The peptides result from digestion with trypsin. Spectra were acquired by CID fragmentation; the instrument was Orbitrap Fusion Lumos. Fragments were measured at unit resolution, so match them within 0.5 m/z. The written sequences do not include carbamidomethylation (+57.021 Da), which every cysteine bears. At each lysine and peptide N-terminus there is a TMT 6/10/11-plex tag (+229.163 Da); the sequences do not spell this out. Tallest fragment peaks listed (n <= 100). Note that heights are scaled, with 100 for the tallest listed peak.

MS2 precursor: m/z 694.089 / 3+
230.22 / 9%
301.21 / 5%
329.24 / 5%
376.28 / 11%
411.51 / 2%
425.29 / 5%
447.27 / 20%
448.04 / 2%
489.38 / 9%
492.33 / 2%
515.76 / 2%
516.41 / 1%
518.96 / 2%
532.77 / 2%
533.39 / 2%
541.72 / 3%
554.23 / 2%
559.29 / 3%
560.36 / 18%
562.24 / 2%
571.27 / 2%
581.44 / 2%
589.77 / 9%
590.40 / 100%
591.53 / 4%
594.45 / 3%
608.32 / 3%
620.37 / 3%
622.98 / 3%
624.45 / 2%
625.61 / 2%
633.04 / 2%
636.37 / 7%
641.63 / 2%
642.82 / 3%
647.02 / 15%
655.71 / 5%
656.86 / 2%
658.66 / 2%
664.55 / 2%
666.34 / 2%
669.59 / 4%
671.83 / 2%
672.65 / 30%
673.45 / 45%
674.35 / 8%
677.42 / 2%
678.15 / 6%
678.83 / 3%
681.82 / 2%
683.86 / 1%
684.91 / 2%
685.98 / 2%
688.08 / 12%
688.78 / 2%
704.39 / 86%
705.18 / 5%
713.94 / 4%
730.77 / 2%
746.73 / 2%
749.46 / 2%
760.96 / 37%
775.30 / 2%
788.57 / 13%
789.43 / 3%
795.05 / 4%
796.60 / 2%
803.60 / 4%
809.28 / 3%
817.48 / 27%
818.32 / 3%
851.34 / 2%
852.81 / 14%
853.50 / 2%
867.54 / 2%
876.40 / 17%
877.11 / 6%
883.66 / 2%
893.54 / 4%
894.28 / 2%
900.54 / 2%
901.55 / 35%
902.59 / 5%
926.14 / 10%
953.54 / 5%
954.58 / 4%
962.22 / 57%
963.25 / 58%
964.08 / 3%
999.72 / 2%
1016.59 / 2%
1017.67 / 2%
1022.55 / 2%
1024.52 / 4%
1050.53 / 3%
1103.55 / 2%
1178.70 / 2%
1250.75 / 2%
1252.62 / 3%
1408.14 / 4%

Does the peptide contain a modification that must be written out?
No, there is none to report.

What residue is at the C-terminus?
Residue: lysine (K).

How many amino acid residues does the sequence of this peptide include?
Its length is 12 residues.

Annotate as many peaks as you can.
y1 +K	376.28
y2 +A	447.27
y3 +L	560.36
y4 +I	673.45
y5 +D	788.57
y6 +L	901.55
y7 +D	1016.59
y10 2+ +KQS	795.05
y11 2+ +Y	876.40
b1 +V	329.24
b3 2+ +YK	425.29
b4 2+ +Q	489.38
b6 2+ +SD	590.40
b7 2+ +L	647.02
b8 2+ +D	704.39
b9 2+ +I	760.96
b10 2+ +L	817.48
b11 2+ +A	852.81
a1	301.21
prec-H2O 3+	688.08
y4 isotope	674.35
y5 isotope	789.43
y6 isotope	902.59
y7 isotope	1017.67

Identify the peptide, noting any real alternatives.
VYKQSDLDILAK, 99%

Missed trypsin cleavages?
Yes; the enzyme missed 1, after K3.

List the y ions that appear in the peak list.
y1, y2, y3, y4, y5, y6, y7, y10 and y11.

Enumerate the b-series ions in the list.
b1, b3, b4, b6, b7, b8, b9, b10 and b11.